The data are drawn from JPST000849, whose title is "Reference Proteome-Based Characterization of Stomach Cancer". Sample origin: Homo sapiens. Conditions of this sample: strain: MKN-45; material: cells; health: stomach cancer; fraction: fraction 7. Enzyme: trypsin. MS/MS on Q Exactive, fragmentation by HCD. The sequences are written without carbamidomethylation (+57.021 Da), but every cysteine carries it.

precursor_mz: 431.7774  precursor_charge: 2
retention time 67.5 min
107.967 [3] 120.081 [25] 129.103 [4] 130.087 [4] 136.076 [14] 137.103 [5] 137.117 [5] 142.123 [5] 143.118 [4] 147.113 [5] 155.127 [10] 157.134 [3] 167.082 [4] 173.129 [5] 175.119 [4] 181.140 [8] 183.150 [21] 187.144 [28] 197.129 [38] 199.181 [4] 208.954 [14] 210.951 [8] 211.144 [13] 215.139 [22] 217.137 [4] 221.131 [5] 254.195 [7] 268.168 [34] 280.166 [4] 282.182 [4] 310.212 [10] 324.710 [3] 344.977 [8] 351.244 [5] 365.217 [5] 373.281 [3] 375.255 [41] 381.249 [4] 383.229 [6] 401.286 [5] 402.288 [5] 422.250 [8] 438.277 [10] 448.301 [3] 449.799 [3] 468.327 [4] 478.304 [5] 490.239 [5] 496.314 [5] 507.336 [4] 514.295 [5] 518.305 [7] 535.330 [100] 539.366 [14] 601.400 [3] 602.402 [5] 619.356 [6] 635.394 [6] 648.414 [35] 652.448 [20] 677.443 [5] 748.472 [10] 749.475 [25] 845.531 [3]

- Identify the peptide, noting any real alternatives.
  1. ITLPSIGR[Label:13C(6)], secure, 99%

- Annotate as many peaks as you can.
  535.330 [y5]; 197.129 [b2-H2O]; 648.414 [y6]; 268.168 [y5^2]; 187.144 [a2]; 215.139 [b2]; 183.150 [LP-CO internal]; 211.144 [LP internal]; 310.212 [b3-H2O]; 438.277 [y4]; 181.140 [y1]; 518.305 [y5-NH3]; 351.244 [y3]; 324.710 [y6^2]

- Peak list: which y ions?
  y1, y3, y4, y5 and y6.

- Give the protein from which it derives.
  SEC23-interacting protein (SEC23IP, Q9Y6Y8), residues 520 to 527.

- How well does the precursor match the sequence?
  The m/z calculates to 431.7762, so the error is +2.7 ppm.

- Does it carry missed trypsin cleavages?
  No missed cleavages.